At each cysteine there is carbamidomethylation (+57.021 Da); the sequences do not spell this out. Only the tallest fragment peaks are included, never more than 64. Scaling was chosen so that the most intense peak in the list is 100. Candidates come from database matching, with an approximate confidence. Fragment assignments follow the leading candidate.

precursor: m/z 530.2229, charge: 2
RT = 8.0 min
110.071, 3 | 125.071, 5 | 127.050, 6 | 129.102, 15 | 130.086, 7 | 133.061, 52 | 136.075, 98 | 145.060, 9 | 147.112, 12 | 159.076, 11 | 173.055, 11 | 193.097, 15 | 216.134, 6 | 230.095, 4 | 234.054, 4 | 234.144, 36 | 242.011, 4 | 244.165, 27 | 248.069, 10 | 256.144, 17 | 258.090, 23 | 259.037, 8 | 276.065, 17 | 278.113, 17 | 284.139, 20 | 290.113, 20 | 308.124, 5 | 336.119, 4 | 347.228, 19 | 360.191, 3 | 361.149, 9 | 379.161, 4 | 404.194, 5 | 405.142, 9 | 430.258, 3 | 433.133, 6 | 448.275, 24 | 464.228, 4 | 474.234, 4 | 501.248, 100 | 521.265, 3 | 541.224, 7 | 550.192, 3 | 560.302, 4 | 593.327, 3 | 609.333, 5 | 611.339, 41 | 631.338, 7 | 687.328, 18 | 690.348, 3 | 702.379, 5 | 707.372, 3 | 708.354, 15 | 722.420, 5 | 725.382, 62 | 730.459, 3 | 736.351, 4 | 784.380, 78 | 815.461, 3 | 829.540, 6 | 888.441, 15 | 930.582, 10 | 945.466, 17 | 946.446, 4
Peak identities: 147.112 (y1); 244.165 (y2); 404.194 (y3); 501.248 (y4); 687.328 (y5); 784.380 (y6); 276.065 (b2); 129.102 (y1-H2O); 130.086 (y1-NH3); 248.069 (a2); 541.224 (internal-CPWP)
Peptide matches:
- DCPWPCPK	high, 99%
Modified residues: only the fixed ones; Theoretical neutral mass: 1058.4314 Da; Mass error: -0.1 ppm; Intensity explained: 30%; Stretches of unproven order: D1-C2

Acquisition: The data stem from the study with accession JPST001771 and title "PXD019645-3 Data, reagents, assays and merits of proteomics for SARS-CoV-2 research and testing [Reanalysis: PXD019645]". enzyme=trypsin. Instrument for these spectra: Orbitrap Fusion Lumos.